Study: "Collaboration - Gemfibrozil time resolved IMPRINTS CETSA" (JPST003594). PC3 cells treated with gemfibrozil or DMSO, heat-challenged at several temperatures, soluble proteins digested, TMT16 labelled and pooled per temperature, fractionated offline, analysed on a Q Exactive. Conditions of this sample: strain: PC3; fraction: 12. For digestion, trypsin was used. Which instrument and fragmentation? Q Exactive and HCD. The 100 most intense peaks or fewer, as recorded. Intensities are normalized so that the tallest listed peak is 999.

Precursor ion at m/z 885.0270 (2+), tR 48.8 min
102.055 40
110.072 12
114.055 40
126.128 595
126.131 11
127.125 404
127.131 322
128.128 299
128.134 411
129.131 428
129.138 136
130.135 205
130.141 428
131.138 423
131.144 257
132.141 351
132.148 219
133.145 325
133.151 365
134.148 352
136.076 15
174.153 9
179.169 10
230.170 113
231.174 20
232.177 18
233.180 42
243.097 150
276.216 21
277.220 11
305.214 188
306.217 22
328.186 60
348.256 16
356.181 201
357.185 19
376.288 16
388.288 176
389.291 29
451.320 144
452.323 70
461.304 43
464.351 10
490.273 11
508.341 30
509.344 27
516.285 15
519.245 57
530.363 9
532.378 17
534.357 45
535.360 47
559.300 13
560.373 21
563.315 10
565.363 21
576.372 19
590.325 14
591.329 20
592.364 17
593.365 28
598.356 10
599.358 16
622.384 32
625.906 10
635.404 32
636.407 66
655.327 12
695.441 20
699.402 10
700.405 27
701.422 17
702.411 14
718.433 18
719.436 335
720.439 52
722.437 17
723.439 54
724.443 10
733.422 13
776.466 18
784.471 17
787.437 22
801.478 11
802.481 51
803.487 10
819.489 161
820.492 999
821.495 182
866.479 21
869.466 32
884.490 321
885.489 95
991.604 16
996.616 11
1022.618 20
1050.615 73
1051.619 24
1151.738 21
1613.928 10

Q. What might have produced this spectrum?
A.
* (ac)-AELYVK(tmtpro)PGNK(tmtpro)	99%

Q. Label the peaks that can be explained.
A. imm E (102.055) | b1 (114.055) | reporter ion (126.128) | reporter ion (126.131) | reporter ion (127.125) | reporter ion (127.131) | reporter ion (128.128) | reporter ion (128.134) | reporter ion (129.131) | reporter ion (129.138) | reporter ion (130.135) | reporter ion (130.141) | reporter ion (131.138) | reporter ion (131.144) | reporter ion (132.141) | reporter ion (132.148) | reporter ion (133.145) | reporter ion (133.151) | reporter ion (134.148) | imm Y (136.076) | b2 (243.097) | cleaved tag (305.214) | cleaved tag isotope (306.217) | a3 (328.186) | b3 (356.181) | b3 isotope (357.185) | y1 (451.320) | y1 isotope (452.323) | b4 (519.245) | y2 (565.363) | y5++ (576.372) | y3 (622.384) | y6++ (625.906) | int(YVK(tmtpro)) (695.441) | y4-H2O (701.422) | y4-NH3 (702.411) | y4 (719.436) | y4 isotope (720.439) | y9-H2O++ (819.489) | a6 (1022.618) | b6 (1050.615) | b6 isotope (1051.619) | y5 (1151.738)

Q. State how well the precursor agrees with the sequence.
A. Since the calculated m/z is 885.0263, the error works out to +0.8 ppm.